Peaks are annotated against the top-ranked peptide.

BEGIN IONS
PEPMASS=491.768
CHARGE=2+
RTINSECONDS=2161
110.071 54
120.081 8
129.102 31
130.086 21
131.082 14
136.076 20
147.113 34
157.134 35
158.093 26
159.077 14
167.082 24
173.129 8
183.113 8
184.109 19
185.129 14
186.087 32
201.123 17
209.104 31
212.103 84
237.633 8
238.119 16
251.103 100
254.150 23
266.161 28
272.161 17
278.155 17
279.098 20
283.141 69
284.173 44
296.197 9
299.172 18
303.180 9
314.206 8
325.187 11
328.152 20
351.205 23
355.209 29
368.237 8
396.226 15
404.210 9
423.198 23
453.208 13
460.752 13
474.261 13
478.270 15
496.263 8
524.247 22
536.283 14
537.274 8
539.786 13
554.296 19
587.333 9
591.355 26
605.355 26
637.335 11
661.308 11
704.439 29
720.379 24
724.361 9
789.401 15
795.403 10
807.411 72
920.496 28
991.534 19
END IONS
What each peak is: y1 +K (147.11) | y2 +M (278.16) | y4 +SL (478.27) | y5 +L (591.36) | y6 +L (704.44) | b2 +DY (279.10) | y1-H2O (129.10) | y1-NH3 (130.09) | a2 (251.10) | imm(Y) (136.08)
What it could be:
1. DYLLSLMK (prob. 0.99)
Modifications: none; Calculated mass: 981.5205 Da; Intensity explained: 22%; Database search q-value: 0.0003; Residues whose order the peaks leave open: D1-Y2, S5-L6

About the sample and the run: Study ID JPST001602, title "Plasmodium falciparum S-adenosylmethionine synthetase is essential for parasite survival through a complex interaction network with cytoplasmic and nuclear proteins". Experimental condition: organism: Plasmodium falciparum; strain: NF54; extract: streptavidin pull-down of biotinylated proteins; method: nanoLC-MS/MS Orbitrap Exploris 480 DDA positive mode. Digestion was done with trypsin. For these spectra the fragmentation method was HCD.